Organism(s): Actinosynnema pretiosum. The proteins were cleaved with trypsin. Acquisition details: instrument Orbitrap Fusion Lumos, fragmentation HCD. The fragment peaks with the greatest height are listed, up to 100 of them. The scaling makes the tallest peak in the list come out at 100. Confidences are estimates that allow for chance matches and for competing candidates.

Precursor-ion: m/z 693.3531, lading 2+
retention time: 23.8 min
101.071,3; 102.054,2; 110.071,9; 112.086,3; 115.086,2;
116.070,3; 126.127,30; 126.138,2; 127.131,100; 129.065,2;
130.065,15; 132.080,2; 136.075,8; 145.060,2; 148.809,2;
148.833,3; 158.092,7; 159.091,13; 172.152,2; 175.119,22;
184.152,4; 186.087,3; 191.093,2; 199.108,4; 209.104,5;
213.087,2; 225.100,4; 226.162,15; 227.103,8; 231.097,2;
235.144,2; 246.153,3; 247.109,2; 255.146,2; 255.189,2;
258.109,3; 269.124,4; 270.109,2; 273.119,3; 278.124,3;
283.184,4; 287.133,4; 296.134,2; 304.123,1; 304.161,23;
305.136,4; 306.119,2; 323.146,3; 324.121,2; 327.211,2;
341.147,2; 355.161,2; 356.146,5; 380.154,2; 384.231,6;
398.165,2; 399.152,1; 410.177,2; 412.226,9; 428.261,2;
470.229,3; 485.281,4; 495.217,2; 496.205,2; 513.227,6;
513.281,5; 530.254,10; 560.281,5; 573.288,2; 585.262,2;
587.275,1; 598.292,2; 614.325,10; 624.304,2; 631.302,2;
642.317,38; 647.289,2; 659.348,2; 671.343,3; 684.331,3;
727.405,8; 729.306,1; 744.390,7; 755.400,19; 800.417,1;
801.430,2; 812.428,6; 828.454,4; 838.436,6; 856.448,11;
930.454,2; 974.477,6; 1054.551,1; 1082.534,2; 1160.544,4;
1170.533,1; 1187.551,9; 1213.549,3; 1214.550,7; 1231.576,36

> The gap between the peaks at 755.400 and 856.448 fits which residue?
The gap equals 101.048 and corresponds to threonine (T), which has a residue mass of 101.048.

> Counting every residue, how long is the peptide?
It contains 12 residues.

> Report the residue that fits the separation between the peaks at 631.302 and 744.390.
They sit 113.088 apart, and that matches leucine or isoleucine (L/I) (residue mass 113.084).

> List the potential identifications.
PKGETELTPEER
Conf.: high, 90%
Runners-up: nothing close

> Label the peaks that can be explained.
102.054 = imm(E), 112.086 = imm(R-NH3), 158.092 = y1-NH3, 175.119 = y1, 287.133 = y2-NH3, 304.161 = y2, 356.146 = int. PEE, 412.226 = b4, 513.227 = y4-NH3, 530.254 = y4, 624.304 = b6-H2O, 631.302 = y5, 642.317 = b6, 684.331 = parent-H2O++, 744.390 = y6, 755.400 = b7, 838.436 = b8-H2O, 856.448 = b8, 974.477 = y8, 1082.534 = b10, 1160.544 = y10

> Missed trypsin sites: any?
Missed sites: 1, after K2.